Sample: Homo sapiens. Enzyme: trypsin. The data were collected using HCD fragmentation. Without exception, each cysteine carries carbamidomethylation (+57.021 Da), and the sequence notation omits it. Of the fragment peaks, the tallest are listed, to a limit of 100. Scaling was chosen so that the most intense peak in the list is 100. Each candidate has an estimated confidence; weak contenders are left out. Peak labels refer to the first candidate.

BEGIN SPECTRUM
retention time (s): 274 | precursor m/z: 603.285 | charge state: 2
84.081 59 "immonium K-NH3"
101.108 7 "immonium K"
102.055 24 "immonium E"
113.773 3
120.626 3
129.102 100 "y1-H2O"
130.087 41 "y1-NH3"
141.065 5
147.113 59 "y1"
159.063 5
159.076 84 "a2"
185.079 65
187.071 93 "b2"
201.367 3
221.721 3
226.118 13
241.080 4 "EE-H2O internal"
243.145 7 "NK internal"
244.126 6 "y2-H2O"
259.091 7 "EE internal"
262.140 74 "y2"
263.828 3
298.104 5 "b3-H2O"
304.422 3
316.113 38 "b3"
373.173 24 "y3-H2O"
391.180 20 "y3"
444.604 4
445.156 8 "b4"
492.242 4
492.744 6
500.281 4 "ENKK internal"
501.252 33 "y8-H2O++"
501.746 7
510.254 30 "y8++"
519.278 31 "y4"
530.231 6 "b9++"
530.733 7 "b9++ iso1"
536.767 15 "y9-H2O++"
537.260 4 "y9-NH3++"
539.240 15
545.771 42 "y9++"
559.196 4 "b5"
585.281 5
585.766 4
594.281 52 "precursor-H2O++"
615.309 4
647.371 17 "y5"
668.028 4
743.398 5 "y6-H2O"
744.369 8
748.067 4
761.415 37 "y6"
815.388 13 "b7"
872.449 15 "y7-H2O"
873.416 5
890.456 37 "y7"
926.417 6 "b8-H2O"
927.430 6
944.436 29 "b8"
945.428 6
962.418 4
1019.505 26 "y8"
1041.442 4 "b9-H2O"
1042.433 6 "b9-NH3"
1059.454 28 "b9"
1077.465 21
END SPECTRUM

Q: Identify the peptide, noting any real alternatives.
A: DAEENKKEDK
Confidence in the match: firm